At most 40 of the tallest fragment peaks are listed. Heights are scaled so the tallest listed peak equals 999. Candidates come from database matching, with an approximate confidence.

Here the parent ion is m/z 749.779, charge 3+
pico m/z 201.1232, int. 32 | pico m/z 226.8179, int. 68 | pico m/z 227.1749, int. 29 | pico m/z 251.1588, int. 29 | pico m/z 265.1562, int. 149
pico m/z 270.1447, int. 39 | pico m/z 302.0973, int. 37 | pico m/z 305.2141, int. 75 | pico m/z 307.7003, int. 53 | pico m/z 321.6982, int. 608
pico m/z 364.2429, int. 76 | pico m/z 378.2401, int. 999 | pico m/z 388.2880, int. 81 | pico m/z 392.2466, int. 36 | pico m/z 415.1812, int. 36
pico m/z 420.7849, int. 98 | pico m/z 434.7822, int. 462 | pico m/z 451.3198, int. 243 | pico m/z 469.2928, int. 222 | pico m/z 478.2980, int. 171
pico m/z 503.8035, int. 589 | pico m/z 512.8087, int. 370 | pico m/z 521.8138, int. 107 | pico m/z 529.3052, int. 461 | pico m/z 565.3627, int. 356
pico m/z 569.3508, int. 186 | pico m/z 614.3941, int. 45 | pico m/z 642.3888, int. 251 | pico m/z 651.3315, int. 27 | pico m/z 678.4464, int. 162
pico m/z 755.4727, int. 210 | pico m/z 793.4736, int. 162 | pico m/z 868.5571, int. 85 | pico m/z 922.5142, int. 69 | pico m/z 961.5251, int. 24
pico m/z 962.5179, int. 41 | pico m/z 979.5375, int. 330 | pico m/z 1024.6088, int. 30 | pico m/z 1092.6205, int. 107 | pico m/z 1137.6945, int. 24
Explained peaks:
451.3198: y1 +K(tmtpro)
565.3627: y2 +N
678.4464: y3 +L
793.4736: y4 +D
922.5142: y5 +E
979.5375: y6 +G
1092.6205: y7 +L
392.2466: b1 +(tmtpro)-S
529.3052: b2 +H
265.1562: b2^2
642.3888: b3 +I
321.6982: b3^2
755.4727: b4 +L
378.2401: b4^2
868.5571: b5 +I
434.7822: b5^2
478.2980: b6^2 +S
521.8138: b7^2 +S
961.5251: y6-H2O
962.5179: y6-NH3
469.2928: b6-H2O^2
1024.6088: b7-H2O
512.8087: b7-H2O^2
1137.6945: b8-H2O
569.3508: b8-H2O^2
614.3941: a3
201.1232: IS internal
227.1749: IL internal
302.0973: GED internal
415.1812: LGED internal
305.2141: tag ion
Rank 1: (tmtpro)-SHILISSLLGEDLNK(tmtpro) (confidence 99%)
Modified residues: a TMTpro tag on the N-terminus and a TMTpro tag on K15; Elemental formula: C88[13C]14H173N21[15N]4O30; Calculated mass: 2246.3131 Da; Matched intensity: 85%; Protein match: Outer membrane lipoprotein carrier protein (lolA, Q6MGT0); Residues: 117-131; Neutral mass: 2246.315 Da; Residues the ladder does not order: none

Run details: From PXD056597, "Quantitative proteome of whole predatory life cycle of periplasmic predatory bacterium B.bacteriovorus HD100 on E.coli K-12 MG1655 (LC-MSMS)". Sample species: Bdellovibrio bacteriovorus HD100. Recorded for this sample: strain: HD100 and K-12 MG1655; material: cell pellet; genotype: wild type; medium: Ca/HEPES buffer. The digestion used trypsin. Mass spectrometer used: Orbitrap Fusion Lumos.